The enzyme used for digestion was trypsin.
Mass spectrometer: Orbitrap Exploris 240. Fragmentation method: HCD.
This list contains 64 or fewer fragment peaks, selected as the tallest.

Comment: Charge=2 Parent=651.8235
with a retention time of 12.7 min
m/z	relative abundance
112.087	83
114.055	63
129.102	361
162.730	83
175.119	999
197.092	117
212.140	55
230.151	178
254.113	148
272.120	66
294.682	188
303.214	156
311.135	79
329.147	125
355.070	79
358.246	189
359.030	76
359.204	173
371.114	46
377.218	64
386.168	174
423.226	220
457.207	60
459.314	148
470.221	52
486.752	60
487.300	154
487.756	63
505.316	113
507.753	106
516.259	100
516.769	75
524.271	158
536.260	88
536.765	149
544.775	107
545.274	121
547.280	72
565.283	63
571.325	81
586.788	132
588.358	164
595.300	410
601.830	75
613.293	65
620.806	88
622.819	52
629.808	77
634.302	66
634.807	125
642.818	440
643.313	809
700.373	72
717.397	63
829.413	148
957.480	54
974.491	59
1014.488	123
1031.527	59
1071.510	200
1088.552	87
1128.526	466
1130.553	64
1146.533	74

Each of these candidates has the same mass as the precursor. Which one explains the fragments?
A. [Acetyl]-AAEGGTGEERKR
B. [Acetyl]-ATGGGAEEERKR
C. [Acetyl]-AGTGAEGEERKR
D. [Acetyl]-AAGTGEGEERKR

B; [Acetyl]-ATGGGAEEERKR. The number of matched b and y ions is 8 for A, 18 for B, 14 for C and 8 for D.

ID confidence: firm, 99%
Fragment assignments:
m/z 175.119: y1 +R
m/z 303.214: y2 +K
m/z 459.314: y3 +R
m/z 588.358: y4 +E
m/z 717.397: y5 +E
m/z 974.491: y8 +GAE
m/z 487.756: y8++
m/z 1031.527: y9 +G
m/z 516.259: y9++
m/z 1088.552: y10 +G
m/z 544.775: y10++
m/z 595.300: y11++ +T
m/z 114.055: b1 +[Acetyl]-A
m/z 272.120: b3 +TG
m/z 329.147: b4 +G
m/z 386.168: b5 +G
m/z 457.207: b6 +A
m/z 1128.526: b11
m/z 571.325: y4-NH3
m/z 700.373: y5-NH3
m/z 829.413: y6-NH3
m/z 957.480: y8-NH3
m/z 1014.488: y9-NH3
m/z 507.753: y9-NH3++
m/z 1071.510: y10-NH3
m/z 536.260: y10-NH3++
m/z 586.788: y11-NH3++
m/z 197.092: b2-H2O
m/z 254.113: b3-H2O
m/z 311.135: b4-H2O
m/z 642.818: p-H2O++
m/z 643.313: p-NH3++
m/z 112.087: R-NH3 immonium
m/z 545.274: y10++ isotope